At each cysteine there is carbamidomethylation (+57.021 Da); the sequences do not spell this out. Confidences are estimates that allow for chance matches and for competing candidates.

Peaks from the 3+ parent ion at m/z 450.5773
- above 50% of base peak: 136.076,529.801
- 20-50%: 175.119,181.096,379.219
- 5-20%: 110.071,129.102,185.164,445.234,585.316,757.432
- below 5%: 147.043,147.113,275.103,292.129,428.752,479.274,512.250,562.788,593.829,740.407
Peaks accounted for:
* 136.076 = Imm-Y
* 529.801 = y9^2
* 379.219 = y6^2
* 175.119 = y1
* 585.316 = y10-NH3^2
* 757.432 = y6
* 292.129 = b2
* 479.274 = y8^2
* 428.752 = y7^2
* 275.103 = b2-NH3
* 740.407 = y6-NH3
* 593.829 = y10^2
Candidate: YQTTVPETVRR (firm)
Modified residues: none
Error: +0.1 ppm
Matched intensity: 76%
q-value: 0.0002
Source protein: HtrA suppressor protein sohA (PP_1268, Q88NE4)
Residues: 36-46
Observed mass: 1348.710 Da

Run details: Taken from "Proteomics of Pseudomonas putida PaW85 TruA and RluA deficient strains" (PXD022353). The sample was sourced from Pseudomonas putida KT2440. Conditions of this sample: strain: PaW85 (KT2440 isogenic); material: whole cells; genotype: rluA deletion; medium: M9 glucose + casamino acids; time: mid-log phase. enzyme=trypsin. Recorded on LTQ Orbitrap XL.